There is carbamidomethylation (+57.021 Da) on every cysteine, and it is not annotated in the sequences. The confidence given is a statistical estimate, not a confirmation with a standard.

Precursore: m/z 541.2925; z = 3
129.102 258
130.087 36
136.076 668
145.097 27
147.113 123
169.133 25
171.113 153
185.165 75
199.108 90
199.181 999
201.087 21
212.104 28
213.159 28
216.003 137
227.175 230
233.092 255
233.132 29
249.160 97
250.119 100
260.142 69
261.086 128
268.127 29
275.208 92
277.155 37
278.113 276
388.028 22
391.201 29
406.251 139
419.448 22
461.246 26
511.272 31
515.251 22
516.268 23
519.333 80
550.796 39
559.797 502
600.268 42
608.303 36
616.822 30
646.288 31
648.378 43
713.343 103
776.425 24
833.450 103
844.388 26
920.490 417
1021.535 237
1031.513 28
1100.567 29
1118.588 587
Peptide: LIYNPTSGQEIMKK (very high)
Theoretical neutral mass: 1620.8545 Da
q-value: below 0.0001
Protein's organism: Streptococcus mutans
Fragment assignments:
- 147.113: y1
- 275.208: y2
- 406.251: y3
- 519.333: y4
- 648.378: y5
- 776.425: y6
- 833.450: y7
- 920.490: y8
- 1021.535: y9
- 511.272: y9^2+
- 1118.588: y10
- 559.797: y10^2+
- 616.822: y11^2+
- 227.175: b2
- 129.102: y1-18
- 130.087: y1-17
- 1100.567: y10-18
- 550.796: y10-18^2+
- 608.303: y11-17^2+
- 199.181: a2
- 171.113: internal-PT-28
- 199.108: internal-PT
- 212.104: internal-NP
- 249.160: internal-IY-28
- 250.119: internal-YN-28
- 260.142: internal-MK
- 277.155: internal-IY
- 278.113: internal-YN
- 391.201: internal-IYN
- 136.076: Imm-Y

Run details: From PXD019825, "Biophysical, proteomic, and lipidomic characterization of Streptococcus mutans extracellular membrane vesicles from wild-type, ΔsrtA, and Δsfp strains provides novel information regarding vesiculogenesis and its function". The sample originates from Streptococcus mutans serotype C. Sample conditions: material: cytoplasmic membrane; medium: Terleckyj defined medium; genotype: srtA deletion. Enzyme: trypsin. MS used: Q Exactive HF.